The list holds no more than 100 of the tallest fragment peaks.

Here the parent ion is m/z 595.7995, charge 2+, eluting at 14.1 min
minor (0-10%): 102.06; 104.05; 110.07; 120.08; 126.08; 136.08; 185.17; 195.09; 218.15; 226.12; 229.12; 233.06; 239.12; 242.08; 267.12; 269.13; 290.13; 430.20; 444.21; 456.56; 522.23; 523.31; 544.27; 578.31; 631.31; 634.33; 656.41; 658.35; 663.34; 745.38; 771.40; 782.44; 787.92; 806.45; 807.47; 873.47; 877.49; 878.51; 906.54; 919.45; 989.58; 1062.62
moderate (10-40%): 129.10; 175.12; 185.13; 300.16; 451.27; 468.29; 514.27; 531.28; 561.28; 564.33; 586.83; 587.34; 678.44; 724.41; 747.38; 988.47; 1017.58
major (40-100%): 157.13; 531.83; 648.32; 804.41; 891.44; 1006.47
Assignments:
m/z 175.12: y1 +R
m/z 561.28: y5
m/z 648.32: y6 +S
m/z 747.38: y7 +V
m/z 804.41: y8 +G
m/z 891.44: y9 +S
m/z 1006.47: y10 +D
m/z 185.13: b2 +AI
m/z 300.16: b3 +D
m/z 444.21: b5 +SG
m/z 988.47: y10-H2O
m/z 157.13: a2
m/z 229.12: internal ID
m/z 104.05: imm. M
Possible sequences:
* AIDSGVSPSMAR (confidence 99%)
Modifications: none
Theoretical neutral mass: 1189.5761 Da
Mass error: +7.0 ppm
Share of listed intensity explained: 51%
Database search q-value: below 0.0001
Protein match: Acyl-CoA dehydrogenase (DEACI_0560, A0A8S0W842)
Residues: 307-318
Protein's organism: Acididesulfobacillus acetoxydans
Neutral mass: 1189.584 Da
Order not fixed by the main ion series: A1-I2, P8-A11
Apparently also in the isolation window: ERVEPLPPVR/2 at m/z 596.35, with y4 468.29, b4 514.27, y6 678.44, b9 1017.58

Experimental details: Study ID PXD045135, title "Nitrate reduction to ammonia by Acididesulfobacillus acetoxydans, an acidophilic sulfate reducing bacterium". The material is from Acididesulfobacillus acetoxydans. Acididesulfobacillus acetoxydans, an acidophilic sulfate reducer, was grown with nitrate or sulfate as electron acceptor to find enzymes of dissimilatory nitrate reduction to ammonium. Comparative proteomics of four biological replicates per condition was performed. Sample conditions: strain: DSM 29876; material: cells; medium: anoxic basal medium with glycerol and yeast extract; time: mid-exponential phase; treatment: sulfate as electron acceptor (20 mM sulfate). Protein digestion was performed with trypsin. Mass spectrometer: Orbitrap Exploris 480. Fragmentation method: HCD.